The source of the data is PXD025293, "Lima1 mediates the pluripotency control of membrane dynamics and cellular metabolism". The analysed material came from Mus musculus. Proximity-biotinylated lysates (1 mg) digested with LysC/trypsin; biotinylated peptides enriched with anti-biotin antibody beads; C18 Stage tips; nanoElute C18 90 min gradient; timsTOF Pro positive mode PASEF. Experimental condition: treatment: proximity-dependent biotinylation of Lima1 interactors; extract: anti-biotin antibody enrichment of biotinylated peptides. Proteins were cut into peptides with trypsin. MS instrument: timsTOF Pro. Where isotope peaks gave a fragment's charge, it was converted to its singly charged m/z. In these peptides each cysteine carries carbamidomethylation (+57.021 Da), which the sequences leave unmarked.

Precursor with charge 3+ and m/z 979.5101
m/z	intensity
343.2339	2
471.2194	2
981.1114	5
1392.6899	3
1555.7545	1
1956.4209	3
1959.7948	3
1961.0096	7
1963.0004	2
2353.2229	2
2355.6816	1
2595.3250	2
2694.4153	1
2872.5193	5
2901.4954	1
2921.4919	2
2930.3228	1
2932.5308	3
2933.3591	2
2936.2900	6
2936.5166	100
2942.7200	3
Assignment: NQVEIKPEM(ox)IGHYLGEFSITYKPVK
Confidence in the match: probable
Theoretical neutral mass: 2935.5154 Da | Error: -2.3 ppm | Cleavages seen: 6 of 24 | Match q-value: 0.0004 | From protein: Small ribosomal subunit protein uS19 (Rps15, P62843) | Location: 103-127 | Measured neutral mass: 2935.508 Da | Cleavage: one end was not made by the enzyme
Fragment annotation: y3 at 343.2339, y20 at 2353.2229, y23 at 2694.4153, b4 at 471.2194, b12 at 1392.6899, b13 at 1555.7545, p at 2936.5166